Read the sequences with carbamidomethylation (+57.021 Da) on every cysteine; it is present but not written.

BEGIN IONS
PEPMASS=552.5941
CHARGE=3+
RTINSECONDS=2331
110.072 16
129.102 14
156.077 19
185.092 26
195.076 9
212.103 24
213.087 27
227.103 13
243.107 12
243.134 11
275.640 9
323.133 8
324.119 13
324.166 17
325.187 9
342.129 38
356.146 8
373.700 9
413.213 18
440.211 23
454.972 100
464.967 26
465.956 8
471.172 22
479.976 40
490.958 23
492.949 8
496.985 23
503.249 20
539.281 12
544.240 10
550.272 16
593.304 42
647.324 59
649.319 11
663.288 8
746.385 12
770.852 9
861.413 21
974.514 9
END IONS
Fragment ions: 110.072 is immonium H, 156.077 is y1, 185.092 is a2, 195.076 is b2-H2O, 212.103 is int PN, 213.087 is b2, 227.103 is int PE, 243.107 is y2, 275.640 is y5++, 324.119 is b3-H2O, 324.166 is y6++, 325.187 is int PNL, 342.129 is b3, 356.146 is int PEE, 373.700 is y7++, 413.213 is y4, 440.211 is int PNLD, 471.172 is b4, 539.281 is int PNLDV, 550.272 is y5, 593.304 is y11++, 647.324 is y6, 861.413 is y8
Top candidate: DPEEPNLDVPHGISH
ID confidence: 99%
Monoisotopic mass: 1654.7587 Da; Precursor error: +1.1 ppm; Share of listed intensity explained: 58%; Backbone bonds with an ion: 10 of 14; Source protein: Protein HEXIM2 (HEXIM2, Q96MH2); Precursor neutral mass: 1654.760 Da

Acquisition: Species of origin: Homo sapiens. The fragmentation method was HCD.